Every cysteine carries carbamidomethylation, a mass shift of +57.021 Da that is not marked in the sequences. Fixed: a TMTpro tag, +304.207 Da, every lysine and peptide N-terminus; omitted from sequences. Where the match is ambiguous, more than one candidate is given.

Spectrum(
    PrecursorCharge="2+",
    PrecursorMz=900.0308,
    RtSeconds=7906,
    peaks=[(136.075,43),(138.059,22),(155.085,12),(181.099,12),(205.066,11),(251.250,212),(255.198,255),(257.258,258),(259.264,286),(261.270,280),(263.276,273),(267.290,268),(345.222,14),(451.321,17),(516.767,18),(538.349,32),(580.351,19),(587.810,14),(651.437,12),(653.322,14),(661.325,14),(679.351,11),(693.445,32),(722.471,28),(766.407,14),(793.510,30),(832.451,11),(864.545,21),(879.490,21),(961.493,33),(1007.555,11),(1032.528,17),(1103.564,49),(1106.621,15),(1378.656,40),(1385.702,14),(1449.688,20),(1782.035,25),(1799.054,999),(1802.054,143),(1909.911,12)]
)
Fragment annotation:
mz,ion
451.321,y1
580.351,y2
693.445,y3
653.322,b3
766.407,b4
879.490,b5
1007.555,b6
1106.621,b7
1799.054,p
Best hit: CTSLLQVIEK (confidence 90%)
Modified residues: only the fixed ones
Molecular formula: C67[13C]14H141N15[15N]4O23S
Theoretical neutral mass: 1798.0520 Da
Explained intensity: 31%
Measured neutral mass: 1798.047 Da

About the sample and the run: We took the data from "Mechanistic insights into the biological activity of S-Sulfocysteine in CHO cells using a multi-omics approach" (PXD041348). organism=Cricetulus griseus. Sample details: run type: fraction series; strain: CHO-K1 GS; material: cells; extract: tryptic peptides, high pH reversed-phase fraction; fraction: fraction 3. The digesting enzyme was trypsin. For these measurements the instrument was timsTOF Pro.